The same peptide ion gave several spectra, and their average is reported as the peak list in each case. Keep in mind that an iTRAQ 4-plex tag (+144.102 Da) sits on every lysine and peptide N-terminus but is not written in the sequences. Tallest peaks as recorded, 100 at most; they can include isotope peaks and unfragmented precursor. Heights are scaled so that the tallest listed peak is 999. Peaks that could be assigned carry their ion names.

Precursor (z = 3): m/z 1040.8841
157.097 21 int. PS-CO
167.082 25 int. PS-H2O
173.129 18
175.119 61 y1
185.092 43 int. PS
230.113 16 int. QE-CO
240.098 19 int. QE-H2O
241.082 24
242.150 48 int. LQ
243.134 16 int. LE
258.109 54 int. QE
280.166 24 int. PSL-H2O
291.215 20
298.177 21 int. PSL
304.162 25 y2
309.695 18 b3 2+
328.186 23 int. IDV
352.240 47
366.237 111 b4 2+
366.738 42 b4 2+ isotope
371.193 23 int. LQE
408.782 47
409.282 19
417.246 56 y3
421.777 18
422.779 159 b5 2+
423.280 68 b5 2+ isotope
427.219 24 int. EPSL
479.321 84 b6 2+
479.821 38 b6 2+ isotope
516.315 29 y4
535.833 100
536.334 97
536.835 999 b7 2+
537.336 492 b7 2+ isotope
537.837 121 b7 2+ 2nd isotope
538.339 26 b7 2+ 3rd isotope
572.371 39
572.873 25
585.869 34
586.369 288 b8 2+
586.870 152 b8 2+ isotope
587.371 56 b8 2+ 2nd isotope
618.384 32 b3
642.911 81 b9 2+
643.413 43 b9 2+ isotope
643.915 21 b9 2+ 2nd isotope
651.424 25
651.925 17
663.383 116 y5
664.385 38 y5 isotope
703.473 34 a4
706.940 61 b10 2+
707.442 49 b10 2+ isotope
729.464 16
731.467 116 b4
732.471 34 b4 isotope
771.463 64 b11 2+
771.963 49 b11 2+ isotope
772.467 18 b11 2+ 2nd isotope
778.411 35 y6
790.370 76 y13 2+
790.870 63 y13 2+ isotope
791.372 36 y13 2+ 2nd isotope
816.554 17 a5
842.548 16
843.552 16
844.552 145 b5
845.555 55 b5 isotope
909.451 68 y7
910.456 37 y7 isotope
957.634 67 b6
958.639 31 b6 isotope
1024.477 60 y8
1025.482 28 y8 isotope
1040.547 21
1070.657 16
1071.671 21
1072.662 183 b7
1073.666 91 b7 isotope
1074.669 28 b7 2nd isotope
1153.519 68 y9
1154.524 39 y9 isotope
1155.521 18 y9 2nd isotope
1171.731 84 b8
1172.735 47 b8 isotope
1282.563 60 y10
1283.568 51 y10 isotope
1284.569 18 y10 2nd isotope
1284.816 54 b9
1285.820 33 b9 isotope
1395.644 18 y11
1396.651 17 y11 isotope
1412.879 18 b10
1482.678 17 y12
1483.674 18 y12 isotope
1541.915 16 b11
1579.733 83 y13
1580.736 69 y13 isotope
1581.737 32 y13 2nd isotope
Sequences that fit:
1) KSNLIIDVLQEPSLEEDMDFVLER, probability 99%
PTMs: only the fixed ones; Molecular formula: C132[13C]6H226N32[15N]2O45S; Calculated mass: 3119.6304 Da; Residues whose order the peaks leave open: K1-N3

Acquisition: This sample is of Plasmodium falciparum origin. For these spectra the fragmentation method was HCD.